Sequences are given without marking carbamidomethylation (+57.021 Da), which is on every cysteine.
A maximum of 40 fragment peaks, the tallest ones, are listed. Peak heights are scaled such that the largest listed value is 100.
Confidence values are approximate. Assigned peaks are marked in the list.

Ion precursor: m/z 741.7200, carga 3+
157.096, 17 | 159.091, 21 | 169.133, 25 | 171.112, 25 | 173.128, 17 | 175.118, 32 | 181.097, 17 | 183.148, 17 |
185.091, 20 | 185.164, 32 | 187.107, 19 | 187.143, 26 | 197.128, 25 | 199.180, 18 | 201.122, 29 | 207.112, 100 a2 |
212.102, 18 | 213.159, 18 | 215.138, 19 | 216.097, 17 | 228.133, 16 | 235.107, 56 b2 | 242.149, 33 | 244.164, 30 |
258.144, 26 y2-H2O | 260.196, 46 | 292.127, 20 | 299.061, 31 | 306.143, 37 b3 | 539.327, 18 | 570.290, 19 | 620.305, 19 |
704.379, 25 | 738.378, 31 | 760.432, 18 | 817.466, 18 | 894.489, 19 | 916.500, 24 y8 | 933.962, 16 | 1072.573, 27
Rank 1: SFAMSAVITDGVKPTLSELEK
Certainty: 60%
Next best: another sequence or form [40%]
Observed mass: 2222.138 Da

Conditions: The biological material was derived from Sparus aurata. Experimental condition: material: skin mucus; treatment: hypoxia. Digestion enzyme: trypsin. Acquired on Q Exactive.